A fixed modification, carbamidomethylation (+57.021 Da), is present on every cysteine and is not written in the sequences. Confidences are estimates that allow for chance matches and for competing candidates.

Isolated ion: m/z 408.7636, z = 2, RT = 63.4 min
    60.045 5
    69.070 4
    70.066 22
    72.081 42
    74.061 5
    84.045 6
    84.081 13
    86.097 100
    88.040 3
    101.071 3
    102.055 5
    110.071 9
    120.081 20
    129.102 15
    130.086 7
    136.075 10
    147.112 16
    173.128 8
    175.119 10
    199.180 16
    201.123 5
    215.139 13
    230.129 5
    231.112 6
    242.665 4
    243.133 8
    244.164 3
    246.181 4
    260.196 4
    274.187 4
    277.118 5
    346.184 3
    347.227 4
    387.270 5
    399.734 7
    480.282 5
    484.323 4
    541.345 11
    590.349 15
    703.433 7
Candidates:
1. ILSGVVTK 0.25
2. ILKDSIK 0.20
3. ILGSVSLK 0.10
The fragments do not clearly separate these candidates.
Neutral mass: 815.513 Da
Explained peaks for the first candidate: immonium L/I at 86.10, immonium V at 72.08, y1 at 147.11, a2 at 199.18, y6 at 590.35, y1-H2O at 129.10, y4-NH3^2 at 215.14, immonium K-NH3 at 84.08, int LS-CO at 173.13, y7 at 703.43, y1-NH3 at 130.09, int LS at 201.12, immonium S at 60.05, immonium T at 74.06, y3 at 347.23

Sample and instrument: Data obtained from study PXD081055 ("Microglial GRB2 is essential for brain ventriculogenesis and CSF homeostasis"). This one is from Mus musculus. Recorded for this sample: material: whole brain; genotype: microglia-specific Grb2 knockout (Cx3cr1-Cre Grb2 fl/fl); health: hydrocephalus. The peptides result from digestion with trypsin. The instrument in this experiment was Q Exactive Plus; ions were fragmented by HCD.